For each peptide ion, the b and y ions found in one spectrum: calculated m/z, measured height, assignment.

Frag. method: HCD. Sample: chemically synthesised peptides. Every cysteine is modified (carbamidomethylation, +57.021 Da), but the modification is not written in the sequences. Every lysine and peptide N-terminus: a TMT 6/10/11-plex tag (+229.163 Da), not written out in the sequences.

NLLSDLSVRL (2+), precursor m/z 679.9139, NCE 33
288.2030	3	y2
344.2131	23	b1
387.2714	3	y3
457.2972	20	b2
474.3035	12	y4
570.3813	19	b3
587.3875	100	y5
614.3666	44	b9²⁺
657.4133	10	b4
702.4145	3	y6
772.4402	91	b5
789.4465	13	y7
885.5243	8	b6
902.5306	11	y8
972.5563	12	b7
1015.6146	9	y9
1071.6248	4	b8

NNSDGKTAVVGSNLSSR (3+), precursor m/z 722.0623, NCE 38
175.1190	100	y1
262.1510	24	y2
344.2131	54	b1
349.1830	18	y3
458.2561	18	b2
462.2671	13	y4
537.8008	24	b6²⁺
545.2881	19	b3
588.3246	51	b7²⁺
623.8432	71	b8²⁺
660.3151	82	b4
663.3420	13	y6
673.3774	34	b9²⁺
717.3365	19	b5
720.3635	35	y7
722.9116	18	b10²⁺
751.4224	9	b11²⁺
752.9359	20	y13²⁺
819.4319	39	y8
918.5003	26	y9
989.5374	33	y10
1090.5851	34	y11

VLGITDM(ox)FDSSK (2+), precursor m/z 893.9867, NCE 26
329.2386	75	b1
376.2757	17	y1
442.3227	53	b2
463.3078	11	y2
499.3441	26	b3
550.3398	100	y3
612.4282	42	b4
665.3668	12	y4
713.4759	16	b5
729.8710	8	y11²⁺
812.4351	11	y5
828.5028	58	b6
959.4705	30	y6
975.5382	4	b7
1074.4974	8	y7
1122.6067	3	b8
1175.5452	20	y8
1237.6335	28	b9
1288.6293	4	y9
1324.6656	2	b10
1345.6508	17	y10
1411.6976	2	b11
1458.7347	17	y11

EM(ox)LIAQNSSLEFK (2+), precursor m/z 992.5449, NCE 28
359.2128	67	b1
376.2757	83	y1
506.2482	33	b2
523.3442	100	y2
619.3323	50	b3
652.3867	50	y3
732.4163	83	b4
765.4708	17	y4
803.4534	33	b5
852.5028	33	y5
931.5120	33	b6
939.5349	50	y6
1053.5778	33	y7
1181.6364	33	y8
1252.6735	67	y9
1365.7576	17	y10

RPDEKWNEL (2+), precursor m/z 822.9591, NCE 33
386.2713	69	b1
542.8294	20	b5²⁺
598.3510	100	b3
635.8691	19	b6²⁺
692.8905	41	b7²⁺
727.3936	18	b4
757.4118	90	b8²⁺
918.5247	18	y5
1047.5673	62	y6
1162.5941	5	y7
1259.6470	51	y8

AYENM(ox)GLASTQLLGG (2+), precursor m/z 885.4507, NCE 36
246.1448	7	y3
301.2073	11	b1
359.2289	2	y4
464.2707	10	b2
593.3132	19	b3
707.3562	31	b4
854.3916	20	b5
911.4130	100	b6
1024.4971	42	b7
1095.5342	39	b8
1182.5663	9	b9
1283.6139	3	b10
1411.6725	3	b11

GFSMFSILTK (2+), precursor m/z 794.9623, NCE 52
287.1917	96	b1
376.2757	32	y1
434.2601	65	b2
477.3234	22	y2
521.2921	100	b3
590.4075	7	y3
652.3326	53	b4
703.4915	1	y4
790.5236	2	y5
799.4010	26	b5
886.4330	15	b6
999.5171	2	b7